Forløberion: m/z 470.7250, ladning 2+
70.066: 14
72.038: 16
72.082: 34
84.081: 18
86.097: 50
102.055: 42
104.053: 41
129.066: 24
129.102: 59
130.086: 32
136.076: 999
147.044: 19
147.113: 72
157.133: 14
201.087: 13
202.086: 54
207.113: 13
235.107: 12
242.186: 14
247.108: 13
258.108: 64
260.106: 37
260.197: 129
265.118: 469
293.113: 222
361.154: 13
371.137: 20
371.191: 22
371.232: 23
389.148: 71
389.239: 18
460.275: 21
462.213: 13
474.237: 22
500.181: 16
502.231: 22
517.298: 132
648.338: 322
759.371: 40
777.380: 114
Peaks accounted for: y1 at 147.113, y2 at 260.197, y3 at 389.239, y4 at 460.275, y5 at 517.298, y6 at 648.338, y7 at 777.380, b2 at 293.113, y1-H2O at 129.102, y1-NH3 at 130.086, y2-H2O at 242.186, y3-H2O at 371.232, y7-H2O at 759.371, a2 at 265.118, p-NH3++ at 462.213, int. GA at 129.066, int. AE at 201.087, int. GAE at 258.108, int. MGA at 260.106, int. GAEL at 371.191, int. EMGA at 389.148, K-NH3 immonium at 84.081, L/I immonium at 86.097, E immonium at 102.055, M immonium at 104.053, Y immonium at 136.076
Possible identities:
1. YEMGAELK	99%
PTMs: none
Chemical formula: C41H65N9O14S
Theoretical neutral mass: 939.4372 Da
Explained intensity: 92%
Cleavages seen: 7 of 7
Species: Paracoccus denitrificans
Neutral mass: 939.435 Da
Order not fixed by the main ion series: none

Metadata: Taxonomy: Paracoccus denitrificans SD1. Conditions of this sample: material: cells. The peptides result from digestion with trypsin. The spectra come from Orbitrap Exploris 480, and fragmentation was by HCD.